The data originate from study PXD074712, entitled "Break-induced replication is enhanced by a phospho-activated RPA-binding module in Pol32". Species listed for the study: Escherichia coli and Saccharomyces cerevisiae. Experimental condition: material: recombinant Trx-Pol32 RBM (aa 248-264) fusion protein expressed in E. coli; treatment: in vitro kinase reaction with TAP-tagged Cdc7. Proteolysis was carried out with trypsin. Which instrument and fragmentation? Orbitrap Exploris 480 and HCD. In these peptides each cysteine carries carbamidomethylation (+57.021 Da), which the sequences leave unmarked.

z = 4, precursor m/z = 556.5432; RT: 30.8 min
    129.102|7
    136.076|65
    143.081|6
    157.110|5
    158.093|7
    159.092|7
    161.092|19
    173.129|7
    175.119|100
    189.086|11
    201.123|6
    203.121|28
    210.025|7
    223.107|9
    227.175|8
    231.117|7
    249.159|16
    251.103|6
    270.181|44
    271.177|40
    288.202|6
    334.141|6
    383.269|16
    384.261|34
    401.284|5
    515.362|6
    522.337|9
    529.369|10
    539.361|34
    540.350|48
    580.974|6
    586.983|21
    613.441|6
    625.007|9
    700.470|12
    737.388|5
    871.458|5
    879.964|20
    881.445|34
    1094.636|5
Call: TSYIGGEGHNLQEHSVILIR (90%)
PTMs: none; Backbone bonds with an ion: 8 of 19; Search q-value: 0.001; Protein: Small ribosomal subunit protein uS12 (rpsL, P0A7S5); Protein's organism: Escherichia coli; Precursor neutral mass: 2222.144 Da; Residues whose order the peaks leave open: T1-S2, Y3-I4, G5-L11, Q12-H14, V16-I17
Ions assigned:
    129.102|7 "unassigned"
    136.076|65 "immonium Y"
    143.081|6 "unassigned"
    157.110|5 "y1-H2O"
    158.093|7 "y1-NH3"
    159.092|7 "unassigned"
    161.092|19 "a2"
    173.129|7 "unassigned"
    175.119|100 "y1"
    189.086|11 "b2"
    201.123|6 "unassigned"
    203.121|28 "unassigned"
    210.025|7 "unassigned"
    223.107|9 "SY-CO internal"
    227.175|8 "IL internal"
    231.117|7 "unassigned"
    249.159|16 "unassigned"
    251.103|6 "SY internal"
    270.181|44 "unassigned"
    271.177|40 "y2-NH3"
    288.202|6 "y2"
    334.141|6 "b3-H2O"
    383.269|16 "unassigned"
    384.261|34 "y3-NH3"
    401.284|5 "y3"
    515.362|6 "unassigned"
    522.337|9 "unassigned"
    529.369|10 "unassigned"
    539.361|34 "unassigned"
    540.350|48 "unassigned"
    580.974|6 "unassigned"
    586.983|21 "y16(3+)"
    613.441|6 "y5"
    625.007|9 "unassigned"
    700.470|12 "y6"
    737.388|5 "unassigned"
    871.458|5 "y16-NH3(2+)"
    879.964|20 "y16(2+)"
    881.445|34 "unassigned"
    1094.636|5 "y9"